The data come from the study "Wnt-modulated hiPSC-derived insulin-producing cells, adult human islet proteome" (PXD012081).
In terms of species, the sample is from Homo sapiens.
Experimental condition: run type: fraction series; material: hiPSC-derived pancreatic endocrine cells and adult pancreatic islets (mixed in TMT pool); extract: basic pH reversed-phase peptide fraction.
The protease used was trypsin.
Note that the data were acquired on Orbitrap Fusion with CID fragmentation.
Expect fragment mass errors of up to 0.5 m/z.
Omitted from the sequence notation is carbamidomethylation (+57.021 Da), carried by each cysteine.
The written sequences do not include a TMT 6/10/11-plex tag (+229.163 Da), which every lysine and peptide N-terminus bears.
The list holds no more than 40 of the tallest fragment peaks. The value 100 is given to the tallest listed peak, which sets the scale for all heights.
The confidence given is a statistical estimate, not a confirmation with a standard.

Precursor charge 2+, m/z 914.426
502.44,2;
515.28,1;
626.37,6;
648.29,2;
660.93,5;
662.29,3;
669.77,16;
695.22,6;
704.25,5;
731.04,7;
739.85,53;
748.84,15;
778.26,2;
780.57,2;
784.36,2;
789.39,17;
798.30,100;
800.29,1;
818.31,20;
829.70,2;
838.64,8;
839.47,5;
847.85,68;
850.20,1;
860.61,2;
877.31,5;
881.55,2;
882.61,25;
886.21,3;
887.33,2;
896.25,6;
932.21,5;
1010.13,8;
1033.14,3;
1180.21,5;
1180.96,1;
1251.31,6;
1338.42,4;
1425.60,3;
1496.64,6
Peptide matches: {"GSGACGVNTM(+15.99)ASSAVVD": 0.90}
Mods: oxidation on M10; Molecular formula: C69[13C]4H123N20[15N]O29S2; Calculated monoisotopic mass: 1826.8342 Da; Share of listed intensity explained: 16%; Cleavages seen: 9 of 16; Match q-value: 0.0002; Protein match: Cathepsin F (CTSF, Q9UBX1); Protein positions: 468-484; Measured neutral mass: 1826.837 Da
Explained peaks: 818.31 b7; 1010.13 y10; 1496.64 b14; 896.25 y9; 1251.31 b11; 932.21 b8; 1180.21 b10; 1338.42 b12; 1425.60 b13; 1033.14 b9; 662.29 b5; 648.29 y7; 800.29 b7-H2O